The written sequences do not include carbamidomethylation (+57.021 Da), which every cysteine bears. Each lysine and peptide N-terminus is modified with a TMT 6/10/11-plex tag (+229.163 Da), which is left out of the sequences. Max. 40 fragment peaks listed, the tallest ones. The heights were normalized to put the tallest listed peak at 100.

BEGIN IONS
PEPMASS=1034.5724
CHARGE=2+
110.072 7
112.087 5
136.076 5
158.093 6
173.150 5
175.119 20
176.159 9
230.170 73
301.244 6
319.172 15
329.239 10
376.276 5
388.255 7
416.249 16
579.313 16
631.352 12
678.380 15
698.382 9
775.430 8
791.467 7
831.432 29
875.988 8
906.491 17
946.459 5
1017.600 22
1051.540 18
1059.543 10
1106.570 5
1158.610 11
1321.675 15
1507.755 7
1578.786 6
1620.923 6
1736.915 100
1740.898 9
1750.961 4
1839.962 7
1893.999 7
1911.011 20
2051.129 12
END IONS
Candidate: VSKEDFETILESGR (confidence 90%)
Modifications: only the fixed ones
Chemical formula: C85[13C]8H152N20[15N]2O30
Calculated monoisotopic mass: 2067.1254 Da
Precursor mass error: +2.4 ppm
Bond coverage: 6 of 13
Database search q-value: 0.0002
From protein: Putative NAD(P)H nitroreductase SAV2523 (SAV2523, Q99RB2)
Protein's organism: Staphylococcus aureus
Peak identities: 112.087 = R-NH3 immonium, 158.093 = y1-NH3, 175.119 = y1, 230.170 = intact tag, 301.244 = a1, 319.172 = y3, 329.239 = b1, 775.430 = y7, 1017.600 = b5, 1051.540 = y9, 1620.923 = b10

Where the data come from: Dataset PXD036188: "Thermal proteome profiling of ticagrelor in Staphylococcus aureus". In terms of species, the sample is from Staphylococcus aureus. Two-dimensional thermal proteome profiling (temperature and ticagrelor concentration) was used to find proteins whose stability or abundance changes when Staphylococcus aureus lysate or live cells are exposed to the antiplatelet drug ticagrelor. This was part of a study of drug combinations in Gram-positive bacteria, where ticagrelor synergised with cationic antibiotics. enzyme=trypsin. For these measurements the instrument was Q Exactive.